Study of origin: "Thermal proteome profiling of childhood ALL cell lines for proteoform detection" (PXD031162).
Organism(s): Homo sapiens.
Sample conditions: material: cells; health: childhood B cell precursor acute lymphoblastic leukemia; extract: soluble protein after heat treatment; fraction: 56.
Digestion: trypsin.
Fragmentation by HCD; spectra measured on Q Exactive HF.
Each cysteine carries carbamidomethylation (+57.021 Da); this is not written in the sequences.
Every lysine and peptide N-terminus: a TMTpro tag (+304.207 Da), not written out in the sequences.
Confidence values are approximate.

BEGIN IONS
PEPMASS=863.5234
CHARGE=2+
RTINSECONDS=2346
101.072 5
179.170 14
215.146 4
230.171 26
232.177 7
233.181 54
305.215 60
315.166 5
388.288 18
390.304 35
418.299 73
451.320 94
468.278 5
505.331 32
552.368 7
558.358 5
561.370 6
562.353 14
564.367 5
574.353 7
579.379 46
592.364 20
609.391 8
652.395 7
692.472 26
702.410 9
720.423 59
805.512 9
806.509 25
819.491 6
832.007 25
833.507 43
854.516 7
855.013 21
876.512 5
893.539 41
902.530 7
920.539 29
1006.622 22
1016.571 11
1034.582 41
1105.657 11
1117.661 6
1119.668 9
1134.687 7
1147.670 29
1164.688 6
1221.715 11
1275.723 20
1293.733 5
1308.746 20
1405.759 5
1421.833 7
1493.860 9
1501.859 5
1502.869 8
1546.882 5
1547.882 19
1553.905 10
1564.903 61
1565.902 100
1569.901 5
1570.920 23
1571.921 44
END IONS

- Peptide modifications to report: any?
  Nope.

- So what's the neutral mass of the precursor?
  1725.032 Da, i.e. (m/z − 1.00728) × 2.

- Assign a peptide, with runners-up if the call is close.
  1) LSSQLSNLQK, probability 99%

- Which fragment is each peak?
  imm(Q)	101.072
intact tag	305.215
int LSN	315.166
a1	390.304
b1	418.299
y1	451.320
b2	505.331
y2-H2O	561.370
y2-NH3	562.353
a3	564.367
b3-H2O	574.353
y2	579.379
b3	592.364
b4-H2O	702.410
b4	720.423
a5	805.512
y4	806.509
b5	833.507
parent-H2O^2	854.516
parent-NH3^2	855.013
y5-NH3	876.512
y5	893.539
b6-H2O	902.530
b6	920.539
y6	1006.622
b7-H2O	1016.571
b7	1034.582
y7-NH3	1117.661
a8	1119.668
y7	1134.687
b8	1147.670
y8	1221.715
b9	1275.723
y9	1308.746

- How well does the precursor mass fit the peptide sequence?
  The theoretical m/z is 863.5214, which gives an error of +2.4 ppm.

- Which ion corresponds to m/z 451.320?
  The ion y1 gives the peak at m/z 451.320; it corresponds to the last residue (K), charge 1+.

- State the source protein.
  Lamin-B1 (LMNB1, P20700), residues 303 to 312.